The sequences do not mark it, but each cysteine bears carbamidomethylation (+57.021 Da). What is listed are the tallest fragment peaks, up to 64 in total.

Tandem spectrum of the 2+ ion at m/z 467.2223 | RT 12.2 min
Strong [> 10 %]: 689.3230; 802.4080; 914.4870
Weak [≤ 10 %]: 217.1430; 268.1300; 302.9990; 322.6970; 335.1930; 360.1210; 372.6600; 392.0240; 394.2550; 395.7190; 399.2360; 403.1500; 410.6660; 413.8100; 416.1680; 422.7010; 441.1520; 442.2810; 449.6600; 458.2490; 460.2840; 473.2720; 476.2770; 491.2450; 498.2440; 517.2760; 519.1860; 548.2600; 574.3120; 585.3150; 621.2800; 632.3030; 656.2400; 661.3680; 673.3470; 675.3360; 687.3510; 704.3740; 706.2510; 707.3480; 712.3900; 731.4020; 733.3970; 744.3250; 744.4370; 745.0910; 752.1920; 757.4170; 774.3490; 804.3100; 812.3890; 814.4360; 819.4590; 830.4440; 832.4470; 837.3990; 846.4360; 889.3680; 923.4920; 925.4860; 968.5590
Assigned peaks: y5+ = 517.2760, y6+ +D = 632.3030, y7+ +G = 689.3230, y8+ +L = 802.4080
Match: MLGDDGAVR (0.85)
Calculated mass: 932.4386 Da | Residues whose order the peaks leave open: D5-R9

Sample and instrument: The specimen is from Phytophthora nicotianae. Experimental condition: material: zoospore flagella membrane fraction; time: zoospore stage; medium: V8 liquid medium, then 2% water agar for 7 days, zoospores released in water; extract: membrane-enriched (Mem-PER), SDS-PAGE gel band in-gel tryptic digest. The sample was digested using trypsin. MS used: timsTOF Pro.